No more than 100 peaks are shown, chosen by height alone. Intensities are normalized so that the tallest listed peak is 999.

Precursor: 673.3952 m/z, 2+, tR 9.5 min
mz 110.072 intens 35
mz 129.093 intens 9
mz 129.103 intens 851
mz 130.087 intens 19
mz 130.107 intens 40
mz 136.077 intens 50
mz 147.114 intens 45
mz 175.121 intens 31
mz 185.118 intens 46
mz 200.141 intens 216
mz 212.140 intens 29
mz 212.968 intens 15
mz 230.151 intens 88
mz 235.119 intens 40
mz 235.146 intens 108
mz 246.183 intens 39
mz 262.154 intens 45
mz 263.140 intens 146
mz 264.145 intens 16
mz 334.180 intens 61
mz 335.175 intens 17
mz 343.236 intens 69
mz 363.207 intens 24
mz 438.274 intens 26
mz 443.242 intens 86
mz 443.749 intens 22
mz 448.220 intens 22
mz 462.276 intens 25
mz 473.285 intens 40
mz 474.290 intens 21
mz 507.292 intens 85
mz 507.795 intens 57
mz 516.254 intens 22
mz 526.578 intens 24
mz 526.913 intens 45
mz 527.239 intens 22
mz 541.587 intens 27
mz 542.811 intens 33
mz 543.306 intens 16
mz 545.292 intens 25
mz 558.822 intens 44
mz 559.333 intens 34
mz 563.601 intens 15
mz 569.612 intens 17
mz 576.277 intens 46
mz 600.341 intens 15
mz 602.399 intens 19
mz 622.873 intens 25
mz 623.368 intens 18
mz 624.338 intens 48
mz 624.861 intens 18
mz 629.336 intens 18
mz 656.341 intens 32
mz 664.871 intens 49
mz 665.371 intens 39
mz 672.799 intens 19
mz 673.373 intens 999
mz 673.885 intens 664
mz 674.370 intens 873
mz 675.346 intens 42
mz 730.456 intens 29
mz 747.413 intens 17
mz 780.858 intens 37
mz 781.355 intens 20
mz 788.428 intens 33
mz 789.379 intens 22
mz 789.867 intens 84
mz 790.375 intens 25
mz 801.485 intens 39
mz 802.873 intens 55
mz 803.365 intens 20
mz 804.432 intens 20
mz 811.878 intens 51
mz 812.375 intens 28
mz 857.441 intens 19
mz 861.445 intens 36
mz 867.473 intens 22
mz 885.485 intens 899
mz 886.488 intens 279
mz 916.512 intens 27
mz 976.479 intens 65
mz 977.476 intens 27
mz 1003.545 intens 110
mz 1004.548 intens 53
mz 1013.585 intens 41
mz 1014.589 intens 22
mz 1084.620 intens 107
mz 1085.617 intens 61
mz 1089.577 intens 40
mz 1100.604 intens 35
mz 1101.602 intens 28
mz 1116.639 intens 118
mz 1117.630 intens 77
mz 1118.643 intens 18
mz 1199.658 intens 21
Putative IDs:
1. TKLSDAGAKVEVK | 0.99
PTMs: none | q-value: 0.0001 | Protein's organism: Acididesulfobacillus acetoxydans | Observed mass: 1344.776 Da | Order taken from the database: G7-A8, K9-E11
Ion assignments: y1-H2O 129.103, y1-NH3 130.087, y1-H2O isotope 130.107, y1 147.114, b2-H2O 212.140, b2 230.151, y2 246.183, b3 343.236, b5 545.292, y11++ 558.822, b12++ 600.341, y5 602.399, y12++ 622.873, b7-NH3 656.341, prec-NH3++ 664.871, prec-NH3++ isotope 665.371, y7 730.456, y8 801.485, y9 916.512, y10 1003.545, y10 isotope 1004.548, b11 1100.604, b11 isotope 1101.602, y11 1116.639, b12 1199.658

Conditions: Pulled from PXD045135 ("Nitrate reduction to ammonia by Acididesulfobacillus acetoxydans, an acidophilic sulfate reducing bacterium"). Species: Acididesulfobacillus acetoxydans. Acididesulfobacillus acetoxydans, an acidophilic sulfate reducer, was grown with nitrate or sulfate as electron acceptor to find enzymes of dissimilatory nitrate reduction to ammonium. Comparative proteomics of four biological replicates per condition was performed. Conditions of this sample: strain: DSM 29876; material: cells; medium: anoxic basal medium with glycerol and yeast extract; time: mid-exponential phase; treatment: sulfate as electron acceptor (20 mM sulfate). The protease used was trypsin. Instrument and fragmentation method: Orbitrap Exploris 480, HCD.